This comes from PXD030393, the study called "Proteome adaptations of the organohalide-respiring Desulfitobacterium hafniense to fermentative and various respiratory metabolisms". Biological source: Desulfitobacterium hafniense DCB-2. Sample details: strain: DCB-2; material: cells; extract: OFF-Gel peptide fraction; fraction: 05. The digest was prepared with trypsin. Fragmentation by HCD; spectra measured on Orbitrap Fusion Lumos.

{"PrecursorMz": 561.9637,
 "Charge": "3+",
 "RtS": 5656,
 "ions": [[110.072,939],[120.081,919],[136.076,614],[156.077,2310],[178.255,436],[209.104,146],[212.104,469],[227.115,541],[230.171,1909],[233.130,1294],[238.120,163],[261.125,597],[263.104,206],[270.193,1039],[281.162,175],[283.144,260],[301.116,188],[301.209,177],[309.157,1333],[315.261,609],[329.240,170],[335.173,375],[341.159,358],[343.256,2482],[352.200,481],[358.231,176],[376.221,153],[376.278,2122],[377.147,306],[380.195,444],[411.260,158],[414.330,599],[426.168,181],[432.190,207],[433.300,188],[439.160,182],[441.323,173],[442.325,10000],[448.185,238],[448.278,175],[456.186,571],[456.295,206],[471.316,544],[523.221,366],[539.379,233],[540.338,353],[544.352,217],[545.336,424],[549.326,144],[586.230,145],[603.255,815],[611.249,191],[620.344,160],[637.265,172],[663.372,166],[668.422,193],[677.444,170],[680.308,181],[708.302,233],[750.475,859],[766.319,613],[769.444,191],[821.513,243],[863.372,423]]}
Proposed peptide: (tmt)-LVPPNAPYFDNAH
Match confidence: 99%
Mods: a TMT 6/10/11-plex tag on the N-terminus; Chemical formula: C76[13C]4H115N18[15N]O21; Monoisotopic mass: 1682.8619 Da; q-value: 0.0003; Source protein: 4Fe-4S ferredoxin iron-sulfur binding domain protein (Dhaf_0675, B8FVV4); Position in protein: 136-148; Order taken from the database: P4-N5
Interpreted peaks: {"imm. H": 110.072, "imm. F": 120.081, "imm. Y": 136.076, "y1": 156.077, "y2-H2O": 209.104, "PN internal": 212.104, "y2": 227.115, "whole tag": 230.171, "PY-CO internal": 233.130, "PY internal": 261.125, "FD internal": 263.104, "PNA internal": 283.144, "DNA internal": 301.116, "PPN internal": 309.157, "a1": 315.261, "y3": 341.159, "b1": 343.256, "FDN internal": 377.147, "PPNA internal": 380.195, "a2": 414.330, "YFD internal": 426.168, "y7^2+": 432.190, "y4-NH3": 439.160, "b2": 442.325, "FDNA internal": 448.185, "y4": 456.186, "PYFD internal": 523.221, "b3": 539.379, "y5-NH3": 586.230, "y5": 603.255, "PYFDN internal": 637.265, "PYFDNA internal": 708.302, "b5": 750.475, "y6": 766.319, "b6": 821.513, "y7": 863.372}